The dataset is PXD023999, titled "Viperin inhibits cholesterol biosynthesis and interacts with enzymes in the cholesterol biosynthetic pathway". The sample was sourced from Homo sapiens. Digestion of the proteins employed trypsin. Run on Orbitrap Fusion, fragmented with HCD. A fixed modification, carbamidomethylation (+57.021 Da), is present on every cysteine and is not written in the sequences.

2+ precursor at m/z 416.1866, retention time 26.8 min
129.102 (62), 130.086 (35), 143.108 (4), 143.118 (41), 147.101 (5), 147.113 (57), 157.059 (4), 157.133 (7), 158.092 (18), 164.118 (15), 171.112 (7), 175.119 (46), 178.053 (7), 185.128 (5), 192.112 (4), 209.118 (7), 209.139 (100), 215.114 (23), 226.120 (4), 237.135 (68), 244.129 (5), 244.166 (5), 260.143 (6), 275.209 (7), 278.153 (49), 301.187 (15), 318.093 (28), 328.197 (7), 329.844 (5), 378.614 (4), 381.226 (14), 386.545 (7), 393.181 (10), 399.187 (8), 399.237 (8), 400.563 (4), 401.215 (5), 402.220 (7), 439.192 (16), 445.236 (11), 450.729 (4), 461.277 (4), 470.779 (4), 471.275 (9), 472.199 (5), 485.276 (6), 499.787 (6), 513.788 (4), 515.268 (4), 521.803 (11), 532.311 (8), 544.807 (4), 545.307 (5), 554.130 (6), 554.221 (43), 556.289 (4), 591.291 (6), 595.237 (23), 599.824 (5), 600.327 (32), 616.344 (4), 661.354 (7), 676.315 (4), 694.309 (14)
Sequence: HVSDDMK
Probability correct: 0.99
Also possible: nothing close
Mods: none
Formula: C33H54N10O13S
Monoisotopic mass: 830.3593 Da
Intensity explained: 53%
Backbone bonds with an ion: 5 of 6
Protein's organism: Homo sapiens
Peak labels: 209.139 a(2), 237.135 b(2), 129.102 y(1)-H2O, 147.113 y(1), 278.153 y(2), 554.221 b(5), 130.086 y(1)-NH3, 318.093 internal-SDD, 595.237 y(5), 439.192 b(4), 694.309 y(6), 393.181 y(3), 260.143 y(2)-H2O